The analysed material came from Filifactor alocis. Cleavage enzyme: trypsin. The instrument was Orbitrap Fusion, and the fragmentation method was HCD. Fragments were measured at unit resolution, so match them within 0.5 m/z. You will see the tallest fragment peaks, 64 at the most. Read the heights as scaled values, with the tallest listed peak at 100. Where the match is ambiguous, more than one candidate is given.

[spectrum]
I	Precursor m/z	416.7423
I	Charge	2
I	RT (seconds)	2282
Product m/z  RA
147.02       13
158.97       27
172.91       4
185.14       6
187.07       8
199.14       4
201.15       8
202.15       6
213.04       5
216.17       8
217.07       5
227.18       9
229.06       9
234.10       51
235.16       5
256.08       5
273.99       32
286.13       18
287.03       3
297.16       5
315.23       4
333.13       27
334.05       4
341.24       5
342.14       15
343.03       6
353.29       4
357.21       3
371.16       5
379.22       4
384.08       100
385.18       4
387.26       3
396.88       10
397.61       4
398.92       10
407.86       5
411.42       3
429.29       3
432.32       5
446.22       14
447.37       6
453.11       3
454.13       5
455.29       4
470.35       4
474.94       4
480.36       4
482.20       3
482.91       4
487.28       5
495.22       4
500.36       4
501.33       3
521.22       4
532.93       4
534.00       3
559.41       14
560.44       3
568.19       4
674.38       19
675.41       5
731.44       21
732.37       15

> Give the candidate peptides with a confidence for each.
TGDLLVSK - 0.99

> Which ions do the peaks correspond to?
y1 147.02 | b2 158.97 | y2 234.10 | b3-H2O 256.08 | b3 273.99 | y3 333.13 | b4 387.26 | y4 446.22 | y4 isotope 447.37 | b5-H2O 482.20 | y5 559.41 | y5 isotope 560.44 | y6 674.38 | y6 isotope 675.41 | y7 731.44

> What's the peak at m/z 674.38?
m/z 674.38 is due to y6, that is, the last 6 residues (DLLVSK), charge 1+.

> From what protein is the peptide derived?
DNA-directed RNA polymerase subunit beta' (rpoC, D6GQ34), residues 832 to 839.

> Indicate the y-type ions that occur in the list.
y1, y2, y3, y4, y5, y6 and y7.